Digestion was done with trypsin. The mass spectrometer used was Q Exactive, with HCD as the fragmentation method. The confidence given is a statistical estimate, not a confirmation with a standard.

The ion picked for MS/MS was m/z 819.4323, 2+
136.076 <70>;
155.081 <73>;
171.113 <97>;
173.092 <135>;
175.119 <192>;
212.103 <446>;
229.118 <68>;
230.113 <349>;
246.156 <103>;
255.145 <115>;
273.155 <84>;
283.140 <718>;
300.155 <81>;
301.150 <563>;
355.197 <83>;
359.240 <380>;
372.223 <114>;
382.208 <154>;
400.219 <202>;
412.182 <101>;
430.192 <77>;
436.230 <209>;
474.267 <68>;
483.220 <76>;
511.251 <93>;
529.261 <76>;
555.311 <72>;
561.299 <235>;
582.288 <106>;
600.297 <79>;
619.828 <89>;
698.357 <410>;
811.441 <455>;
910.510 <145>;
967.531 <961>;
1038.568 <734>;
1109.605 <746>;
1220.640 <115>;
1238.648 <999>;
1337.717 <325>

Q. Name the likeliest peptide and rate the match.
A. GATAVEAAGVIHSDIAR (firm, 99%)

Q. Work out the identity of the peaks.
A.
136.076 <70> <?>;
155.081 <73> <int(AT-H2O)>;
171.113 <97> <int(AV)>;
173.092 <135> <int(AT)>;
175.119 <192> <y1>;
212.103 <446> <b3-H2O>;
229.118 <68> <int(VE)>;
230.113 <349> <b3>;
246.156 <103> <y2>;
255.145 <115> <?>;
273.155 <84> <a4>;
283.140 <718> <b4-H2O>;
300.155 <81> <int(AVE)>;
301.150 <563> <b4>;
355.197 <83> <?>;
359.240 <380> <y3>;
372.223 <114> <a5>;
382.208 <154> <b5-H2O>;
400.219 <202> <b5>;
412.182 <101> <?>;
430.192 <77> <?>;
436.230 <209> <?>;
474.267 <68> <y4>;
483.220 <76> <?>;
511.251 <93> <b6-H2O>;
529.261 <76> <b6>;
555.311 <72> <y11++>;
561.299 <235> <y5>;
582.288 <106> <b7-H2O>;
600.297 <79> <b7>;
619.828 <89> <y12++>;
698.357 <410> <y6>;
811.441 <455> <y7>;
910.510 <145> <y8>;
967.531 <961> <y9>;
1038.568 <734> <y10>;
1109.605 <746> <y11>;
1220.640 <115> <y12-H2O>;
1238.648 <999> <y12>;
1337.717 <325> <y13>